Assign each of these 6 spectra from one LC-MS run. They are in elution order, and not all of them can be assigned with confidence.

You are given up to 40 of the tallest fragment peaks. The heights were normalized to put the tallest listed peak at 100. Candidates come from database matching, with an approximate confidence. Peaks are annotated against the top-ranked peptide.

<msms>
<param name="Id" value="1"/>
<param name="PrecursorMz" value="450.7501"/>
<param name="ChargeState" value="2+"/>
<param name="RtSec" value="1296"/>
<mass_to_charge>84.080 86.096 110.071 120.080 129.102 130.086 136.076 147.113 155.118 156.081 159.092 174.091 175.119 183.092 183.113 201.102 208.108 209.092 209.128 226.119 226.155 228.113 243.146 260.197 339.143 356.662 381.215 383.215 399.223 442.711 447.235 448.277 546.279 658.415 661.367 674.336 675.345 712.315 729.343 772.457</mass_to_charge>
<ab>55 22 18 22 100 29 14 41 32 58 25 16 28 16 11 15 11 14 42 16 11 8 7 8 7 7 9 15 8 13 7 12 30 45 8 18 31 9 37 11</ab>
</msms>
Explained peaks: 84.080: immonium K-NH3, 129.102: y1-H2O+, 130.086: y1-NH3+, 147.113: y1+, 159.092: immonium W, 209.128: b2-NH3+, 226.155: b2+, 447.235: y3+, 675.345: y5+
Call: (+26)-AKVENWK
ID confidence: likely, 80%
Alternative assignments: -

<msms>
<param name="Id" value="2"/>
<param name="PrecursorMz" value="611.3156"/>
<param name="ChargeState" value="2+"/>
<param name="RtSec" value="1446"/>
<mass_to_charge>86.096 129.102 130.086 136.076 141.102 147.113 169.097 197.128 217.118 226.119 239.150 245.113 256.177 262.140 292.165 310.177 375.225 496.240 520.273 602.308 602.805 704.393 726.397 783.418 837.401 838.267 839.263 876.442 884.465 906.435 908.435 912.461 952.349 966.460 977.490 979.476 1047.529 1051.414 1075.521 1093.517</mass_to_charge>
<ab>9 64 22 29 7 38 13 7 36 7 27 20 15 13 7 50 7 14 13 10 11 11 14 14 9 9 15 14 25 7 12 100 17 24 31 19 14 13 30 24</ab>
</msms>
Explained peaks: 86.096: immonium L/I, 129.102: y1-H2O+, 130.086: y1-NH3+, 136.076: immonium Y, 147.113: y1+, 239.150: b2-NH3+, 256.177: b2+, 292.165: y2-H2O+, 310.177: y2+, 496.240: y4+, 602.308: precursor-H2O++, 602.805: precursor-NH3++, 726.397: b6+, 783.418: b7+, 884.465: a8+, 912.461: b8+, 966.460: y8+, 1047.529: a9+, 1075.521: b9+
Call: VRPMIEGEYK
ID confidence: near certain, 98%
Alternative assignments: -
Modifications: none | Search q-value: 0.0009 | Specificity: one end was not made by the enzyme | Residues the ladder does not order: V1-R2, P3-E6

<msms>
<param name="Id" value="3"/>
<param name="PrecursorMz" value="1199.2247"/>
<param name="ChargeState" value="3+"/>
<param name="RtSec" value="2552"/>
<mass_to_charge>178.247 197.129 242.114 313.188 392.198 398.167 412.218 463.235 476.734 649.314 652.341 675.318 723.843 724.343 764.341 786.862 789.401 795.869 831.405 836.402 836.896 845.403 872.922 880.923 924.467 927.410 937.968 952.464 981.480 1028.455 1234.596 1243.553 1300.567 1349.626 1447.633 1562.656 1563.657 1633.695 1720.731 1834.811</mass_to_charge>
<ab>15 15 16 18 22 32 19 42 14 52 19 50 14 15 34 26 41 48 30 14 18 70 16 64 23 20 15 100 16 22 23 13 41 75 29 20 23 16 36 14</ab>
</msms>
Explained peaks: 242.114: int PSG, 392.198: y3+, 398.167: int PAND, 412.218: int PSGVA, 463.235: y4+, 476.734: b9++, 649.314: y5+, 652.341: b7+, 675.318: b13++, 723.843: b14++, 724.343: b14++ M+1, 764.341: y6+, 786.862: b16-H2O++, 789.401: b8+, 795.869: b16++, 836.402: b17-H2O++, 836.896: b17-NH3++, 845.403: b17++, 880.923: b18++, 924.467: a9+, 927.410: y7+, 952.464: b9+, 1028.455: y8+, 1234.596: b12+, 1243.553: y10+, 1300.567: y11+, 1349.626: b13+, 1447.633: y12+, 1562.656: y13+, 1563.657: y13+ M+1, 1633.695: y14+, 1720.731: y15+
Call: GIGSHTVHYPANDPSGVAISADFGNTTYDWANMK at M+2
ID confidence: near certain, 99%
Alternative assignments: -
Modifications: none | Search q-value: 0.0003 | Residues the ladder does not order: G1-V7, P10-N12, S15-G16, N25-T26, N32-K34

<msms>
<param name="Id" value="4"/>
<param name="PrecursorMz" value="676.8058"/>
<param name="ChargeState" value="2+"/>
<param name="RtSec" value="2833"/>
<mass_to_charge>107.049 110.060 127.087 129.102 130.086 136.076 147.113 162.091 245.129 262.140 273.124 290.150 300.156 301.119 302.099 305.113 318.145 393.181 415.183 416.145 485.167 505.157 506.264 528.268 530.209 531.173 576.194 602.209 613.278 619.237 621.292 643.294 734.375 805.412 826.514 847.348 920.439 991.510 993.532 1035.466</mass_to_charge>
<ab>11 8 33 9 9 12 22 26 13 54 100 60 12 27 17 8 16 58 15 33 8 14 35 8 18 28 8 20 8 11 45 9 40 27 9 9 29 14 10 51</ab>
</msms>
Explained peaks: 127.087: a1+, 129.102: y1-H2O+, 130.086: y1-NH3+, 136.076: immonium Y, 147.113: y1+, 262.140: y2+, 290.150: a2+, 300.156: int DAL, 301.119: b2-NH3+, 302.099: int DDA, 318.145: b2+, 393.181: y3+, 415.183: int DDAL, 416.145: b3-NH3+, 506.264: y4+, 531.173: b4-NH3+, 602.209: b5-NH3+, 619.237: b5+, 621.292: y5+, 734.375: y6+, 805.412: y7+, 847.348: b7+, 920.439: y8+, 1035.466: y9+
Call: (+26)-QYDDALDIMDK
ID confidence: long shot, 35%
Alternative assignments: -

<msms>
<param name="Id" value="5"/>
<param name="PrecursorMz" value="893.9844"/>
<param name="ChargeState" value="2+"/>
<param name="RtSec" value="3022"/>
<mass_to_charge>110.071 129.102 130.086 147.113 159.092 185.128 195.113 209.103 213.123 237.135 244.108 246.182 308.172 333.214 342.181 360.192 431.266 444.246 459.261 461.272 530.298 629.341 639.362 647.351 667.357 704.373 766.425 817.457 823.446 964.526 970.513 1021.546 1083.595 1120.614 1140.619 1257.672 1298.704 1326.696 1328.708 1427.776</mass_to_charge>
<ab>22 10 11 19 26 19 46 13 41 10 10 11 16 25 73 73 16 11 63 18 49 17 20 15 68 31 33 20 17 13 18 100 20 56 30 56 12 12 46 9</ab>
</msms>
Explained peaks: 110.071: immonium H, 129.102: y1-H2O+, 130.086: y1-NH3+, 147.113: y1+, 159.092: immonium W, 185.128: a2+, 195.113: b2-H2O+, 209.103: int AH, 213.123: b2+, 237.135: int HV, 244.108: int GW, 246.182: y2+, 308.172: int VAH, 333.214: y3+, 342.181: b3-H2O+, 360.192: b3+, 431.266: a4+, 444.246: y4-NH3+, 459.261: b4+, 461.272: y4+, 530.298: b5+, 629.341: y11++, 639.362: a6+, 647.351: y5+, 667.357: b6+, 704.373: y6+, 766.425: b7+, 817.457: y7+, 823.446: b8+, 964.526: y8+, 970.513: b9+, 1021.546: y9+, 1083.595: b10+, 1120.614: y10+, 1140.619: b11+, 1257.672: y11+, 1298.704: a12+, 1326.696: b12+, 1328.708: y12+, 1427.776: y13+
Call: (+26)-VSFVAHVGFLGWQSVK
ID confidence: very likely, 90%
Alternative assignments: -
Modifications: an acetaldehyde adduct on the N-terminus | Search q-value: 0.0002 | Residues the ladder does not order: V1-S2

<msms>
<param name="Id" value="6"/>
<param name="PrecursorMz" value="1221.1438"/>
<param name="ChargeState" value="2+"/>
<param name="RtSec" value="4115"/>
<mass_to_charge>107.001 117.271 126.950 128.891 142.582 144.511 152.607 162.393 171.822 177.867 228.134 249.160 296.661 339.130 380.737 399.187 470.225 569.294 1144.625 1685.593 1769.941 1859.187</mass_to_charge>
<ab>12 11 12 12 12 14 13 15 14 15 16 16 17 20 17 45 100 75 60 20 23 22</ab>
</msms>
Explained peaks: 399.187: b3+, 470.225: b4+, 569.294: b5+, 1144.625: y10+
Call: (ac)-IENAVLSALENTPPELYADIVK
ID confidence: toss-up, 40%
Alternative assignments: -

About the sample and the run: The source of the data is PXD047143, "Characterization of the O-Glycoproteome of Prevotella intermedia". Sampled organism(s): Prevotella intermedia ATCC 25611 = DSM 20706. Conditions of this sample: strain: ATCC 25611. Peptides were generated by digestion with trypsin. Instrument = Orbitrap Fusion Lumos.